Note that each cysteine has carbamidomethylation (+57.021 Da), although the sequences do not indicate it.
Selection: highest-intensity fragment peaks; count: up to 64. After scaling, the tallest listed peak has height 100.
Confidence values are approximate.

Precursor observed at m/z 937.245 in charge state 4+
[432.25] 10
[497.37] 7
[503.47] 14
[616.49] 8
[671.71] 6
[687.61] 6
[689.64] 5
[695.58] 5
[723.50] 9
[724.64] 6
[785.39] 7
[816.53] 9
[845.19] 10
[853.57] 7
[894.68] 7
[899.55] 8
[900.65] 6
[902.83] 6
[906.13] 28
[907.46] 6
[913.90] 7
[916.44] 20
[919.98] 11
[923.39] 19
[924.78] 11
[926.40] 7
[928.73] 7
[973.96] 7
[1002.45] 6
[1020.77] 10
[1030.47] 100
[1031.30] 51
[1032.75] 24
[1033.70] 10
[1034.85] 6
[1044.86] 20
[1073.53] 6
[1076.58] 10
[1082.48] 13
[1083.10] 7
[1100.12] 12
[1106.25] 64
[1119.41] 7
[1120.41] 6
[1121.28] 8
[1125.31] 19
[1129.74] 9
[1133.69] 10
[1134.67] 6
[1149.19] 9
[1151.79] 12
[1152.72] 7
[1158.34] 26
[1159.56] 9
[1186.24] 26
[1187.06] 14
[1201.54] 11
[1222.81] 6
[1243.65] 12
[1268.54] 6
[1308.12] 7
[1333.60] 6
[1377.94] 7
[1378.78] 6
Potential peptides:
#1 LAVQSTDHPTALVLTRQNLPTIDQTSEEALAGVEK | 99%
Elemental formula: C161H269N45O57 | From protein: Transketolase (tkt, P45694) | Location: 505-539 | Organism: Bacillus subtilis | Observed mass: 3744.951 Da | Order taken from the database: L1-T15, R16-Q17, P20-Q24, S26-E27, G32-K35
Identified fragments: 432.25 (y4) | 503.47 (y5) | 616.49 (y6) | 687.61 (y7) | 816.53 (y8) | 916.44 (b17 2+) | 973.96 (b18 2+) | 1020.77 (b28 3+) | 1030.47 (b19 2+) | 1032.75 (y10) | 1033.70 (y10 iso1) | 1100.12 (y20 2+) | 1133.69 (y11) | 1134.67 (y11 iso1) | 1243.65 (b23 2+ or y12-H2O)

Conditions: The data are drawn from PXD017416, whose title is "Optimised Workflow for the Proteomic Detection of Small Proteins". The biological source of the sample is Bacillus subtilis subsp. subtilis str. 168. Recorded for this sample: strain: 168 trp+; material: cells; extract: Lys-C digest; method: LTQ Orbitrap Elite, CID. The peptide ions were fragmented by CID. Low-resolution MS/MS; allow 0.5 m/z on fragment masses.